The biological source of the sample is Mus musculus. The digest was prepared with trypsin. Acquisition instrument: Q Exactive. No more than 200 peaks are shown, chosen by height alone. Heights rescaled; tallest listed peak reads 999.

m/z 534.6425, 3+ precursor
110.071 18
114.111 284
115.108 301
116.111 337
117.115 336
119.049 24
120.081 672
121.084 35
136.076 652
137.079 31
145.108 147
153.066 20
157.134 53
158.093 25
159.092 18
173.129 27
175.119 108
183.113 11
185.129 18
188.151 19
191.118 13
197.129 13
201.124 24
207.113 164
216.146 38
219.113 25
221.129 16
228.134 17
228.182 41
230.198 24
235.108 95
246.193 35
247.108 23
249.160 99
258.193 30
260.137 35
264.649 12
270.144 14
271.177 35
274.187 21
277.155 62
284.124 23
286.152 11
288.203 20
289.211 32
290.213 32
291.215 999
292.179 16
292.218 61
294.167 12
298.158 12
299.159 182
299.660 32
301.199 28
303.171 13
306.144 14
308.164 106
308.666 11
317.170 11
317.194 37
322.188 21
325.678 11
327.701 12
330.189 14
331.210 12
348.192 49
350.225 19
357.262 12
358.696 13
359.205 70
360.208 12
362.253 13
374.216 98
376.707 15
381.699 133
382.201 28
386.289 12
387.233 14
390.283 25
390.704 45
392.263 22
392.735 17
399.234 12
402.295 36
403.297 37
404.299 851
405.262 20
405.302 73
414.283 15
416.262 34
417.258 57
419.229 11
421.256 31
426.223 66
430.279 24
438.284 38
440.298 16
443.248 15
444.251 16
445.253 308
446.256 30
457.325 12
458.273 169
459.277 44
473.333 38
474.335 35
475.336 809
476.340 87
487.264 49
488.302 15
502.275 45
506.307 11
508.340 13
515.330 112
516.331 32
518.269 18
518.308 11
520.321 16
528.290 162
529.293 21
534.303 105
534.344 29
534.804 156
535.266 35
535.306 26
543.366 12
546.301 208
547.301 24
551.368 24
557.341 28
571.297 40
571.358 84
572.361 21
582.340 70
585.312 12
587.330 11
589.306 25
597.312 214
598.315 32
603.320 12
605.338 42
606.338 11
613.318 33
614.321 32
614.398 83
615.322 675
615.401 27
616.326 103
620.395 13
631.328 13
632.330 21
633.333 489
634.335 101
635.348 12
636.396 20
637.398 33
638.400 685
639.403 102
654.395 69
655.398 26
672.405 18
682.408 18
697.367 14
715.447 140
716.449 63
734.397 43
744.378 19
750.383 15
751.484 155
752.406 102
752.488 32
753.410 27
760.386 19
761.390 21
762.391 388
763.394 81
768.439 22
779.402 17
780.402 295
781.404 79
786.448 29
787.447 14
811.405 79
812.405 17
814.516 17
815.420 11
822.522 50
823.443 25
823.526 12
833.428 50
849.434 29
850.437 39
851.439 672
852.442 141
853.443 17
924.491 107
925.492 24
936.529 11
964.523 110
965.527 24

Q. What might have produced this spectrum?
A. [iTRAQ4plex]-ATGATSFALYALK[iTRAQ4plex] (confidence 99%)

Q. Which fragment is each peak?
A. reporter = 114.111; reporter = 115.108; reporter = 116.111; reporter = 117.115; immonium F = 120.081; immonium F iso1 = 121.084; immonium Y = 136.076; immonium Y iso1 = 137.079; whole tag = 145.108; AL-CO internal = 157.134; AL internal = 185.129; a1+ = 188.151; FA-CO internal = 191.118; SF-CO internal = 207.113; b1+ = 216.146; FA internal = 219.113; SF internal = 235.108; LY-CO internal = 249.160; y1-NH3+ = 274.187; LY internal = 277.155; y1+ = 291.215; y1+ iso1 = 292.218; SFA internal = 306.144; b2+ = 317.194; ALY internal = 348.192; b3+ = 374.216; y2-H2O+ = 386.289; y2+ = 404.299; y2+ iso1 = 405.302; a4+ = 417.258; SFAL internal = 419.229; b4+ = 445.253; b4+ iso1 = 446.256; y3-H2O+ = 457.325; y3+ = 475.336; y3+ iso1 = 476.340; a5+ = 518.308; b5-H2O+ = 528.290; b5-H2O+ iso1 = 529.293; b5+ = 546.301; b5+ iso1 = 547.301; a6+ = 605.338; a6+ iso1 = 606.338; b6-H2O+ = 615.322; b6-H2O+ iso1 = 616.326; b6+ = 633.333; b6+ iso1 = 634.335; y4+ = 638.400; y4+ iso1 = 639.403; y5+ = 751.484; a7+ = 752.406; y5+ iso1 = 752.488; a7+ iso1 = 753.410; b7-H2O+ = 762.391; b7-H2O+ iso1 = 763.394; b7+ = 780.402; b7+ iso1 = 781.404; y6+ = 822.522; a8+ = 823.443; y6+ iso1 = 823.526; b8-H2O+ = 833.428; b8+ = 851.439; b8+ iso1 = 852.442; b8+ iso2 = 853.443; a9+ = 936.529; b9+ = 964.523; b9+ iso1 = 965.527

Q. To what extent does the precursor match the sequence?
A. Theoretical m/z = 534.6429, thus error = -0.7 ppm.